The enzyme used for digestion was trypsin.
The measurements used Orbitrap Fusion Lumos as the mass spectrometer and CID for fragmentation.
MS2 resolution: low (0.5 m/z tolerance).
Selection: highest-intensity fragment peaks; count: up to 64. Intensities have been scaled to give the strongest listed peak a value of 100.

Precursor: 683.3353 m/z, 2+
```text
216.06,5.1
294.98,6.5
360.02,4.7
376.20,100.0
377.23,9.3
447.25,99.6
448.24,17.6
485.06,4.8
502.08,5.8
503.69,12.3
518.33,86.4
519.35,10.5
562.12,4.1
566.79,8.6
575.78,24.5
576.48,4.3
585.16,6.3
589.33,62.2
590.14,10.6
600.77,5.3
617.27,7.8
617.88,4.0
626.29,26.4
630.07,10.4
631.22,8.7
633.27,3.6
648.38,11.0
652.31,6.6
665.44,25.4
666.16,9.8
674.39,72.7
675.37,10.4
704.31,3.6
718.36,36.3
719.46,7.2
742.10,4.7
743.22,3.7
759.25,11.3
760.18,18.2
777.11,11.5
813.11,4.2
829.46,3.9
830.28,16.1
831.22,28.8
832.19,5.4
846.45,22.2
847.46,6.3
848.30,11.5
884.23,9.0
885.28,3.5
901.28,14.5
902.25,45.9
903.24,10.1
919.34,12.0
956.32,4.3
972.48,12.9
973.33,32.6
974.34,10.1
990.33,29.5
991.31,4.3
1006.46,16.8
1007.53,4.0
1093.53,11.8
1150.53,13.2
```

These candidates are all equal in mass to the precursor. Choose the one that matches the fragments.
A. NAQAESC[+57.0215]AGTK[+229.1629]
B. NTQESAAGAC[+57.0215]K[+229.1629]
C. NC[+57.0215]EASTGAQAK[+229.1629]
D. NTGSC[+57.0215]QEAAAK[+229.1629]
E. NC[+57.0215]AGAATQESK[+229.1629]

D; NTGSC[+57.0215]QEAAAK[+229.1629].

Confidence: 99%
Fragment ions: [(216.06, "b2"), (360.02, "b4"), (376.20, "y1"), (377.23, "y1 isotope"), (447.25, "y2"), (448.24, "y2 isotope"), (502.08, "b5-H2O"), (503.69, "y7++"), (518.33, "y3"), (519.35, "y3 isotope"), (566.79, "y9-H2O++"), (575.78, "y9++"), (589.33, "y4"), (590.14, "y4 isotope"), (617.27, "y10-H2O++"), (626.29, "y10++"), (674.39, "prec-H2O++"), (718.36, "y5"), (719.46, "y5 isotope"), (759.25, "b7-H2O"), (760.18, "b7-NH3"), (777.11, "b7"), (829.46, "y6-NH3"), (830.28, "b8-H2O"), (831.22, "b8-NH3"), (832.19, "b8-NH3 isotope"), (846.45, "y6"), (847.46, "y6 isotope"), (848.30, "b8"), (901.28, "b9-H2O"), (902.25, "b9-NH3"), (903.24, "b9-NH3 isotope"), (919.34, "b9"), (973.33, "b10-NH3"), (974.34, "b10-NH3 isotope"), (990.33, "b10"), (991.31, "b10 isotope"), (1006.46, "y7"), (1007.53, "y7 isotope"), (1093.53, "y8"), (1150.53, "y9")]